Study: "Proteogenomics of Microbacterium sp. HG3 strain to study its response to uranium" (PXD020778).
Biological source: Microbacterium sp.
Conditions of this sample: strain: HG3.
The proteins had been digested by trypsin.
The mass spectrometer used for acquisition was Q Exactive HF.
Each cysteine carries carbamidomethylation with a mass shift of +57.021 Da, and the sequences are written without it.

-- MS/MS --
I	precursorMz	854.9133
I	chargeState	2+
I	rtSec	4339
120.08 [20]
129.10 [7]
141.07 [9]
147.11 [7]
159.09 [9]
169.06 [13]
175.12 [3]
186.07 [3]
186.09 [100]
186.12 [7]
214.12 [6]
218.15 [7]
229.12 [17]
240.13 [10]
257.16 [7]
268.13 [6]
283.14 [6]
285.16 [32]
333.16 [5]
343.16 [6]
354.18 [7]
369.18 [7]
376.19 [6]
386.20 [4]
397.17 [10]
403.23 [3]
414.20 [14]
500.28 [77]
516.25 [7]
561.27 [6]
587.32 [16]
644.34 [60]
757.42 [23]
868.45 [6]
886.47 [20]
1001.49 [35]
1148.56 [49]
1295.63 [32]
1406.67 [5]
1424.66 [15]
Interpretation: ANVEFFDEIGSPGGAAK, probability 99%
Formula: C76H113N19O26
Mass error: +1.0 ppm
Bonds covered: 13 of 16
Measured neutral mass: 1707.812 Da
Residues the ladder does not order: A1-N2, G13-A15
Annotation:
b2 186.09
y6 500.28
y8 644.34
y12 1148.56
y11 1001.49
y13 1295.63
b3 285.16
y9 757.42
imm. F 120.08
y10 886.47
internal VE 229.12
y7 587.32
y14 1424.66
b4 414.20
b2-NH3 169.06
b4-NH3 397.17
y1-H2O 129.10
internal PGGAA 354.18
y1 147.11
y2 218.15
a3 257.16
internal NV-CO 186.12
internal PGGA 283.14
internal VEF 376.19
b3-NH3 268.13
y10-H2O 868.45
internal NV 214.12
internal NVE 343.16
b5 561.27
y14-H2O 1406.67
y5-NH3 386.20
y5 403.23